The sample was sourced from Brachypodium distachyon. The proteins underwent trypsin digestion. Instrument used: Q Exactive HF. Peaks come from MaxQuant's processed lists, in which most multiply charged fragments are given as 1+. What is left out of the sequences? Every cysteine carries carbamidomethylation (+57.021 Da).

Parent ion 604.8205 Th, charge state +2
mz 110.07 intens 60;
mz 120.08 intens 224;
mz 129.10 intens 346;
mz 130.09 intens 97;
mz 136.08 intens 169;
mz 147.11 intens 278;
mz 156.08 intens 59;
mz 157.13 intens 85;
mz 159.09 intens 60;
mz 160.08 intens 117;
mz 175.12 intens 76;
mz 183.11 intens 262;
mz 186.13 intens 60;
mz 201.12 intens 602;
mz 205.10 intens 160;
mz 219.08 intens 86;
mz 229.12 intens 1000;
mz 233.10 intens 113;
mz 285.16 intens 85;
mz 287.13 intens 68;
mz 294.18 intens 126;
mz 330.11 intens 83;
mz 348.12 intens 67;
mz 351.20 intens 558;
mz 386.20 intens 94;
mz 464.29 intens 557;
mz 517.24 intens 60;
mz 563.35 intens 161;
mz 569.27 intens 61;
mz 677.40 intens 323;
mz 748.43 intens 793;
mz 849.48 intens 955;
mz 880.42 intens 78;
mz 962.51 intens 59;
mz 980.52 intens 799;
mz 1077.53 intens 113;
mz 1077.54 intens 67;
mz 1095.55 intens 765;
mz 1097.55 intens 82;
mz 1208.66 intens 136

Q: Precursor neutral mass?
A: With 1.00728 as the proton mass, (m/z − 1.00728) × 2 = 1207.626 Da.

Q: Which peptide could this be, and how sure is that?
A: IDMTANVLGFK
Confidence in the match: firm

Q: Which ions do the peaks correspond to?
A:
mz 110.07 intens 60 unknown;
mz 120.08 intens 224 imm. F;
mz 129.10 intens 346 y1-H2O;
mz 130.09 intens 97 y1-NH3;
mz 136.08 intens 169 unknown;
mz 147.11 intens 278 y1;
mz 156.08 intens 59 unknown;
mz 157.13 intens 85 unknown;
mz 159.09 intens 60 unknown;
mz 160.08 intens 117 unknown;
mz 175.12 intens 76 unknown;
mz 183.11 intens 262 unknown;
mz 186.13 intens 60 unknown;
mz 201.12 intens 602 a2;
mz 205.10 intens 160 int MT-CO;
mz 219.08 intens 86 unknown;
mz 229.12 intens 1000 b2;
mz 233.10 intens 113 int MT;
mz 285.16 intens 85 int ANV;
mz 287.13 intens 68 int TAN;
mz 294.18 intens 126 y2;
mz 330.11 intens 83 int DMT-H2O;
mz 348.12 intens 67 int DMT;
mz 351.20 intens 558 y3;
mz 386.20 intens 94 int TANV;
mz 464.29 intens 557 y4;
mz 517.24 intens 60 unknown;
mz 563.35 intens 161 y5;
mz 569.27 intens 61 unknown;
mz 677.40 intens 323 y6;
mz 748.43 intens 793 y7;
mz 849.48 intens 955 y8;
mz 880.42 intens 78 unknown;
mz 962.51 intens 59 y9-H2O;
mz 980.52 intens 799 y9;
mz 1077.53 intens 113 unknown;
mz 1077.54 intens 67 y10-H2O;
mz 1095.55 intens 765 y10;
mz 1097.55 intens 82 unknown;
mz 1208.66 intens 136 unknown